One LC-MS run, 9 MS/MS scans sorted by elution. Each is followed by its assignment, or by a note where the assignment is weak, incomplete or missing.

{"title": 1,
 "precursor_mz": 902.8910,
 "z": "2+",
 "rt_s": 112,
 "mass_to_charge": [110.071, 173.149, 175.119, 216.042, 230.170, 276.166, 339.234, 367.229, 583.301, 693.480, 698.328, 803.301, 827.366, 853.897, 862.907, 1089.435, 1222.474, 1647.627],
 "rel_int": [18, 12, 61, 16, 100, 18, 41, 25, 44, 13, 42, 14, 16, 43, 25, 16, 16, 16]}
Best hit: [TMT6plex]-HTDDEMTGY[Phospho]VATR 0.80; alternatively [TMT6plex]-HTDDEMT[Phospho]GYVATR 0.15
The fragments leave the site open.
Protein match: Mitogen-activated protein kinase 14 (MAPK14, Q16539); Residues: 174-186; Species: Homo sapiens
Marked peaks (best match):
m/z 110.071: imm H
m/z 175.119: y1
m/z 216.042: imm Y(ph)
m/z 230.170: whole tag
m/z 276.166: y2
m/z 339.234: a1
m/z 367.229: b1
m/z 583.301: b3
m/z 698.328: b4
m/z 827.366: b5
m/z 853.897: prec-H3PO4(2+)
m/z 1089.435: y9-H2O
m/z 1222.474: y10

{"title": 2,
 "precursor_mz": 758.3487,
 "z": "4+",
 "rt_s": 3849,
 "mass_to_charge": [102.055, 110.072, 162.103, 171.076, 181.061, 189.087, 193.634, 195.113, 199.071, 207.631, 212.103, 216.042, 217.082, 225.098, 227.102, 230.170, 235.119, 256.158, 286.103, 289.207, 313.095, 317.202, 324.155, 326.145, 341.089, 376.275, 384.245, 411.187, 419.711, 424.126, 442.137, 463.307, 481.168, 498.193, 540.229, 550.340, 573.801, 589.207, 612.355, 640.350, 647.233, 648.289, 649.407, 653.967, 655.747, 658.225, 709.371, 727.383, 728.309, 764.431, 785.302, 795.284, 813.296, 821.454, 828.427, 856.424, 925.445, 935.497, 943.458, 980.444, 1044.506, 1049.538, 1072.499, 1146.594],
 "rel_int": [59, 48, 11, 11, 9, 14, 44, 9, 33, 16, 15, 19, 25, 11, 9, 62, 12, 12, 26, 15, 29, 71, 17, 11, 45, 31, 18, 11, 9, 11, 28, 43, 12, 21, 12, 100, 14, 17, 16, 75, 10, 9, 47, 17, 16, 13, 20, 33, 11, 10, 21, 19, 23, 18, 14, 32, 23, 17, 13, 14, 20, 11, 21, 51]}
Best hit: [TMT6plex]-SPPESESEPY[Phospho]TFSHPNNGDVSSK[TMT6plex] 0.65; alternatively [TMT6plex]-SPPESESEPYT[Phospho]FSHPNNGDVSSK[TMT6plex] 0.20; alternatively [TMT6plex]-SPPESESEPYTFS[Phospho]HPNNGDVSSK[TMT6plex] 0.15
The fragments leave the site open.
Protein match: CUB domain-containing protein 1 (CDCP1, Q9H5V8); Residues: 797-819; Species: Homo sapiens
Marked peaks (best match):
m/z 102.055: imm E
m/z 110.072: imm H
m/z 189.087: internal ES-CO
m/z 195.113: internal PP
m/z 199.071: internal ES-H2O
m/z 212.103: internal PN
m/z 216.042: imm Y(ph)
m/z 217.082: internal ES
m/z 225.098: internal SH
m/z 227.102: internal PE
m/z 230.170: whole tag
m/z 235.119: internal HP
m/z 289.207: a1
m/z 313.095: internal PY[Phospho]-CO
m/z 317.202: b1
m/z 324.155: internal PPE
m/z 326.145: internal PNN
m/z 341.089: internal PY[Phospho]
m/z 376.275: y1
m/z 411.187: internal PPES
m/z 424.126: internal PY[Phospho]T-H2O
m/z 442.137: internal PY[Phospho]T
m/z 463.307: y2
m/z 498.193: internal PNNGD
m/z 540.229: internal PPESE
m/z 550.340: y3
m/z 573.801: y9(2+)
m/z 589.207: internal PY[Phospho]TF
m/z 612.355: a4
m/z 640.350: b4
m/z 649.407: y4
m/z 709.371: b5-H2O
m/z 727.383: b5
m/z 764.431: y5
m/z 813.296: internal PY[Phospho]TFSH
m/z 821.454: y6
m/z 828.427: a6
m/z 856.424: b6
m/z 925.445: b7-H2O
m/z 935.497: y7
m/z 943.458: b7
m/z 1044.506: a8
m/z 1049.538: y8
m/z 1072.499: b8
m/z 1146.594: y9

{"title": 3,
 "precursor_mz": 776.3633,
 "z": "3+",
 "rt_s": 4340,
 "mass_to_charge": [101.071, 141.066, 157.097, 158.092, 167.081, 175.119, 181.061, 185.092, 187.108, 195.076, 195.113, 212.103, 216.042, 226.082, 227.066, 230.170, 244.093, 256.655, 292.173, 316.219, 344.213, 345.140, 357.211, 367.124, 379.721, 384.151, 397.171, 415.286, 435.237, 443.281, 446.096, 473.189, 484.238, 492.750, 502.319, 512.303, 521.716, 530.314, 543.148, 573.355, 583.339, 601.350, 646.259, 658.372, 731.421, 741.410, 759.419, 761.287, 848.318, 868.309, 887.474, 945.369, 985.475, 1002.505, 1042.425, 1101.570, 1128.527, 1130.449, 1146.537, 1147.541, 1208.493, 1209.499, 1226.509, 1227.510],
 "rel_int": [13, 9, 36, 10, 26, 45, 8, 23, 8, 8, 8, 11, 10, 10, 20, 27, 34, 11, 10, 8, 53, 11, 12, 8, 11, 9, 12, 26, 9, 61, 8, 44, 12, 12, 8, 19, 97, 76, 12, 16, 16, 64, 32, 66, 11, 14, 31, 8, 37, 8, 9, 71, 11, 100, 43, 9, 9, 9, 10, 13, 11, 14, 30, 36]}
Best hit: [TMT6plex]-NVSAGTQDVPSPPSDY[Phospho]VER 0.99
PTMs: a TMT 6/10/11-plex tag on the N-terminus and phosphorylation on Y16; Chemical formula: C93[13C]4H153N25[15N]O38P; Calculated mass: 2326.0681 Da; Precursor mass error: -0.0 ppm; Matched intensity: 86%; Protein match: Occludin (OCLN, Q16625); Residues: 300-318; Species: Homo sapiens; Residues the ladder does not order: P10-S11, Y16-E18
Marked peaks:
m/z 101.071: imm Q
m/z 157.097: internal PS-CO
m/z 158.092: y1-NH3
m/z 167.081: internal PS-H2O
m/z 175.119: y1
m/z 185.092: internal PS
m/z 187.108: internal VS
m/z 195.113: internal PP
m/z 216.042: imm Y(ph)
m/z 230.170: whole tag
m/z 244.093: internal QD
m/z 316.219: a1
m/z 344.213: b1
m/z 345.140: internal TQD
m/z 397.171: internal PPSD
m/z 415.286: a2
m/z 443.281: b2
m/z 446.096: internal SDY[Phospho]
m/z 473.189: y7(2+)
m/z 502.319: a3
m/z 512.303: b3-H2O
m/z 521.716: y8(2+)
m/z 530.314: b3
m/z 543.148: internal PSDY[Phospho]
m/z 573.355: a4
m/z 583.339: b4-H2O
m/z 601.350: b4
m/z 646.259: y4
m/z 658.372: b5
m/z 731.421: a6
m/z 741.410: b6-H2O
m/z 759.419: b6
m/z 761.287: y5
m/z 848.318: y6
m/z 887.474: b7
m/z 945.369: y7
m/z 985.475: b8-NH3
m/z 1002.505: b8
m/z 1042.425: y8
m/z 1101.570: b9
m/z 1208.493: y10-H2O
m/z 1209.499: y10-H2O iso1
m/z 1226.509: y10
m/z 1227.510: y10 iso1

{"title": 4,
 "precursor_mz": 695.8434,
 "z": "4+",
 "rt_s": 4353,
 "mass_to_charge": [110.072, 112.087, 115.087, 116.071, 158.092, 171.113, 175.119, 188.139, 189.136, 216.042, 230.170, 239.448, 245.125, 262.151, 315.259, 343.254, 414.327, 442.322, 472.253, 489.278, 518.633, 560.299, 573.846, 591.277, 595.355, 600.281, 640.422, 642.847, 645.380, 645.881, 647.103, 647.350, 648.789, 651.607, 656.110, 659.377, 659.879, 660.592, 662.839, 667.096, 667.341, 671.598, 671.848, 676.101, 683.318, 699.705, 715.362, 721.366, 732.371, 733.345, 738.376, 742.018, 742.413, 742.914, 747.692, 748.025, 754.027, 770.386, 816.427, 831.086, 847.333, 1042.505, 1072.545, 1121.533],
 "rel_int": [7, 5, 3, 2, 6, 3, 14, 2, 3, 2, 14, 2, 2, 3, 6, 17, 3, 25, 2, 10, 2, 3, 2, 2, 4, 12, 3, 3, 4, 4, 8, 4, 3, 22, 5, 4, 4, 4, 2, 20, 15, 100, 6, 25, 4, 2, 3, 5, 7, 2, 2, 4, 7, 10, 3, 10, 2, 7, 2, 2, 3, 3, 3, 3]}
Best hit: [TMT6plex]-LVPTGPTHREPS[Phospho]PVRY[Phospho]DNLSR 0.99
PTMs: a TMT 6/10/11-plex tag on the N-terminus, phosphorylation on S12 and phosphorylation on Y16; Chemical formula: C112[13C]4H189N34[15N]O40P2; Calculated mass: 2779.3411 Da; Precursor mass error: +1.2 ppm; Matched intensity: 35%; Protein match: Palmitoyltransferase ZDHHC5 (ZDHHC5, Q9C0B5); Residues: 518-538; Species: Homo sapiens; Residues the ladder does not order: P3-T4, G5-E10, P11-S12, P13-R15, Y16-D17, N18-L19
Marked peaks:
m/z 110.072: imm H
m/z 112.087: imm R-NH3
m/z 158.092: y1-NH3
m/z 175.119: y1
m/z 216.042: imm Y(ph)
m/z 230.170: whole tag
m/z 245.125: y2-NH3
m/z 262.151: y2
m/z 315.259: a1
m/z 343.254: b1
m/z 414.327: a2
m/z 442.322: b2
m/z 472.253: y4-NH3
m/z 489.278: y4
m/z 591.277: y9-H2O(2+)
m/z 600.281: y9(2+)
m/z 640.422: b4
m/z 659.377: b10(2+)
m/z 659.879: b10(2+) iso1
m/z 683.318: y11-H3PO4(2+)
m/z 742.413: b12-H3PO4(2+)
m/z 742.914: b12-H3PO4(2+) iso1
m/z 847.333: y6

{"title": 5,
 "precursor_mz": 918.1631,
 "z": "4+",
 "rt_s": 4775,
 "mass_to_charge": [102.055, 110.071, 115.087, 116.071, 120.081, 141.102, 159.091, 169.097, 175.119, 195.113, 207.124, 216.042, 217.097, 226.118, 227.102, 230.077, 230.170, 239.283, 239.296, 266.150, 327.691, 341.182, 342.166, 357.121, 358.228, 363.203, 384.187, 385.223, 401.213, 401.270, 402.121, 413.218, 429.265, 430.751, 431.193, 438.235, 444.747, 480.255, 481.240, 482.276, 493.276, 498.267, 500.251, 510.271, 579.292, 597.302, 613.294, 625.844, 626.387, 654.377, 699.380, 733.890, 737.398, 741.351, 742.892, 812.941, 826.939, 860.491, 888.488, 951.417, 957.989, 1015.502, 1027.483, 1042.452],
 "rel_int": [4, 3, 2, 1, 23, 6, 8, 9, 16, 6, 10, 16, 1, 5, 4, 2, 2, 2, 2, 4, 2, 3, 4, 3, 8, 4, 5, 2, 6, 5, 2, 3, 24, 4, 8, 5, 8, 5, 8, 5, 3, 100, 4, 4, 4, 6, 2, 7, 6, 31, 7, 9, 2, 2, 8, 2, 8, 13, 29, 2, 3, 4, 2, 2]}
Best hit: [TMT6plex]-ESGNALDY[Phospho]QEEAGRPLRETHHNDQDPEPR 0.55
Marked peaks:
m/z 102.055: imm E
m/z 110.071: imm H
m/z 175.119: y1
m/z 216.042: imm Y(ph)
m/z 230.170: whole tag
m/z 384.187: y3-NH3
m/z 401.213: y3
m/z 480.255: y4-H2O
m/z 481.240: y4-NH3
m/z 498.267: y4
m/z 613.294: y5
m/z 741.351: y6

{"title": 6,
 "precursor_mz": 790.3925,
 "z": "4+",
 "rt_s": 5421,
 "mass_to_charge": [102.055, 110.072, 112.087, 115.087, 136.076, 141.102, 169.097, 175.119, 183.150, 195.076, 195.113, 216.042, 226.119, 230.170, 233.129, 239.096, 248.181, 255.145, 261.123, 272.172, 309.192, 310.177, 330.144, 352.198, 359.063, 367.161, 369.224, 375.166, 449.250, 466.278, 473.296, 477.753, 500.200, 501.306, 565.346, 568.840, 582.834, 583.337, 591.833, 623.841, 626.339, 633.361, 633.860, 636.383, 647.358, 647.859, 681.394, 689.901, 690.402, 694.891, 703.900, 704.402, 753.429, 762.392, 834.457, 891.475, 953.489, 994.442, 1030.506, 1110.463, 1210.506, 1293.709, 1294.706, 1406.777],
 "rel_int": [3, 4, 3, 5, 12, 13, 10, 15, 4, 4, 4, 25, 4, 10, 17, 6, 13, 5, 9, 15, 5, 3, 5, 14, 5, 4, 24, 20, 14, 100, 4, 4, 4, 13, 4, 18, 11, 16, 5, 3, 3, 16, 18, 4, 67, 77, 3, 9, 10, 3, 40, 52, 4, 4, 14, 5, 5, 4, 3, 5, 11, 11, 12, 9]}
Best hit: [TMT6plex]-VK[TMT6plex]EEGYELPYNPATDDY[Phospho]AVPPPR 0.98
PTMs: a TMT 6/10/11-plex tag on the N-terminus, a TMT 6/10/11-plex tag on K2 and phosphorylation on Y17; Chemical formula: C135[13C]8H215N30[15N]2O46P; Calculated mass: 3157.5415 Da; Precursor mass error: -0.2 ppm; Matched intensity: 77%; Protein match: Docking protein 1 (DOK1, Q99704); Residues: 393-415; Species: Homo sapiens; Residues the ladder does not order: V1-G5, P9-A13, T14-D15, D16-Y17
Marked peaks:
m/z 102.055: imm E
m/z 112.087: imm R-NH3
m/z 136.076: imm Y
m/z 141.102: internal PA-CO
m/z 169.097: internal PA
m/z 175.119: y1
m/z 195.113: internal PP
m/z 216.042: imm Y(ph)
m/z 230.170: whole tag
m/z 233.129: internal PY-CO
m/z 255.145: y2-NH3
m/z 261.123: internal PY
m/z 272.172: y2
m/z 352.198: y3-NH3
m/z 359.063: internal DY[Phospho]
m/z 369.224: y3
m/z 375.166: internal PYN
m/z 449.250: y4-NH3
m/z 466.278: y4
m/z 500.200: internal PATDD
m/z 501.306: b5(2+)
m/z 565.346: y5
m/z 582.834: b6(2+)
m/z 583.337: b6(2+) iso1
m/z 636.383: y6
m/z 647.358: b7(2+)
m/z 647.859: b7(2+) iso1
m/z 694.891: b8-H2O(2+)
m/z 703.900: b8(2+)
m/z 704.402: b8(2+) iso1
m/z 994.442: y8
m/z 1210.506: y10
m/z 1293.709: b7
m/z 1294.706: b7 iso1

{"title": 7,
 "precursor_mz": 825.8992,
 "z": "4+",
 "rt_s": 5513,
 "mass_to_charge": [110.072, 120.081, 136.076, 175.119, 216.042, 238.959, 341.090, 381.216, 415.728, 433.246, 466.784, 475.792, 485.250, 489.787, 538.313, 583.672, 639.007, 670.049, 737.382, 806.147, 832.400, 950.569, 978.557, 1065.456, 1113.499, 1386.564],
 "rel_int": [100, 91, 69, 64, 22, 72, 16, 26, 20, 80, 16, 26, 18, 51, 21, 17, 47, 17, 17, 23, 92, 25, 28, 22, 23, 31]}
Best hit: [TMT6plex]-SRPAHSLPPGEDGRVEPY[Phospho]VDFAEFYR 0.90
PTMs: a TMT 6/10/11-plex tag on the N-terminus and phosphorylation on Y18; Chemical formula: C143[13C]4H216N38[15N]O46P; Calculated mass: 3299.5604 Da; Precursor mass error: +2.2 ppm; Matched intensity: 77%; Protein match: TGF-beta-activated kinase 1 and MAP3K7-binding protein 1 (TAB1, Q15750); Residues: 464-489; Species: Homo sapiens; Residues the ladder does not order: S1-S6, P9-D12, G13-E16, P17-D20, F21-E23, F24-Y25
Marked peaks:
m/z 110.072: imm H
m/z 120.081: imm F
m/z 136.076: imm Y
m/z 175.119: y1
m/z 216.042: imm Y(ph)
m/z 341.090: internal PY[Phospho]
m/z 381.216: b5-NH3(2+)
m/z 433.246: b6(2+)
m/z 485.250: y3
m/z 489.787: b7(2+)
m/z 538.313: b8(2+)
m/z 639.007: b16(3+)
m/z 737.382: b12(2+)
m/z 832.400: y6
m/z 950.569: a7
m/z 978.557: b7
m/z 1386.564: y10

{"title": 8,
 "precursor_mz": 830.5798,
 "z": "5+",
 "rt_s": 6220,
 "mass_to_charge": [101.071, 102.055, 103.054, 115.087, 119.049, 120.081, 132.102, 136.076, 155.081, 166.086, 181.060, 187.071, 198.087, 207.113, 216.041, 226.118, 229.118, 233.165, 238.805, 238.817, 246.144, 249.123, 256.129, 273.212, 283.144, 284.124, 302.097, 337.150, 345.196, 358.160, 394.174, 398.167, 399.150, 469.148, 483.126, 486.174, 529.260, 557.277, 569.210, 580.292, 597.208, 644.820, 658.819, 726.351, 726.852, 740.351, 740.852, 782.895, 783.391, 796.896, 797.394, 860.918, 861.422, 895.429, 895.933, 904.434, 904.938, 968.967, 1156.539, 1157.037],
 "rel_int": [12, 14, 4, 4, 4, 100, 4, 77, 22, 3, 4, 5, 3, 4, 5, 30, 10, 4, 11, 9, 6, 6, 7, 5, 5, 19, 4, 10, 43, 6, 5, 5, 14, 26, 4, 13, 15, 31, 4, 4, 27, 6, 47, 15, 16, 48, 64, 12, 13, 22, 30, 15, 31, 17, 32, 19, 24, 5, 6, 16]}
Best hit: [TMT6plex]-DPDERPTFEYIQSFLEDYFTATEPQY[Phospho]QPGENL 0.45; alternatively [TMT6plex]-DPDERPTFEYIQSFLEDY[Phospho]FTATEPQYQPGENL 0.40
The fragments leave the site open.
Protein match: Tyrosine-protein kinase Yes (YES1, P07947); Residues: 512-543; Species: Homo sapiens
Marked peaks (best match):
m/z 101.071: imm Q
m/z 102.055: imm E
m/z 120.081: imm F
m/z 132.102: y1
m/z 136.076: imm Y
m/z 155.081: internal PG
m/z 187.071: internal GE
m/z 216.041: imm Y(ph)
m/z 226.118: internal PQ
m/z 229.118: y2-NH3
m/z 246.144: y2
m/z 249.123: internal TF
m/z 284.124: internal PGE
m/z 345.196: b1
m/z 358.160: y3-NH3
m/z 398.167: internal PGEN
m/z 469.148: internal PQY[Phospho]
m/z 529.260: y5
m/z 557.277: b3
m/z 597.208: internal PQY[Phospho]Q
m/z 658.819: b9(2+)
m/z 740.351: b10(2+)
m/z 740.852: b10(2+) iso1
m/z 796.896: b11(2+)
m/z 797.394: b11(2+) iso1
m/z 860.918: b12(2+)
m/z 895.429: b13-H2O(2+)
m/z 895.933: b13-NH3(2+)
m/z 904.434: b13(2+)
m/z 904.938: b13(2+) iso1
m/z 968.967: b14-H2O(2+)
m/z 1156.539: b17(2+)
m/z 1157.037: b17(2+) iso1

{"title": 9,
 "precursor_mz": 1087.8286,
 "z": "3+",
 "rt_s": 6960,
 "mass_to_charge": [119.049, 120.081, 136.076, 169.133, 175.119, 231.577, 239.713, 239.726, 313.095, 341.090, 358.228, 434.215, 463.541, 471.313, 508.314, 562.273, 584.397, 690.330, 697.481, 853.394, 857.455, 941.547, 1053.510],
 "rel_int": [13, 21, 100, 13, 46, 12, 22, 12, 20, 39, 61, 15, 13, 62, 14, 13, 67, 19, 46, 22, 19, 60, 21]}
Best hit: [TMT6plex]-QLIIEDPYY[Phospho]GNDSDFETVYQQC[Carbamidomethyl]VR 0.40; alternatively [TMT6plex]-QLIIEDPY[Phospho]YGNDSDFETVYQQC[Carbamidomethyl]VR 0.35; alternatively [TMT6plex]-QLIIEDPYYGNDS[Phospho]DFETVYQQC[Carbamidomethyl]VR 0.15
The fragments leave the site open.
Protein match: Low molecular weight phosphotyrosine protein phosphatase (ACP1, P24666); Residues: 125-148; Species: Homo sapiens
Marked peaks (best match):
m/z 120.081: imm F
m/z 136.076: imm Y
m/z 175.119: y1
m/z 358.228: b1
m/z 434.215: y3
m/z 471.313: b2
m/z 562.273: y4
m/z 584.397: b3
m/z 690.330: y5
m/z 697.481: b4
m/z 853.394: y6
m/z 941.547: b6
m/z 1053.510: y8

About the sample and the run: The sample derives from Homo sapiens. The study examines tyrosine kinase signaling networks downstream of HER2 inhibition in HER2-positive breast cancer cells, using a HER2-targeting DARPin, to look for a common adaptive response program. Phosphotyrosine peptides were enriched and quantified label-free by LC-MS. Tryptic digestion, phosphotyrosine immunoprecipitation followed by IMAC enrichment; label-free LC-MS/MS on a Q Exactive. Conditions of this sample: material: epithelial cells; health: HER2-positive breast cancer; extract: phosphotyrosine immunoprecipitation and IMAC phosphopeptide enrichment. Proteins were subjected to digestion with trypsin. Acquired on Q Exactive with HCD.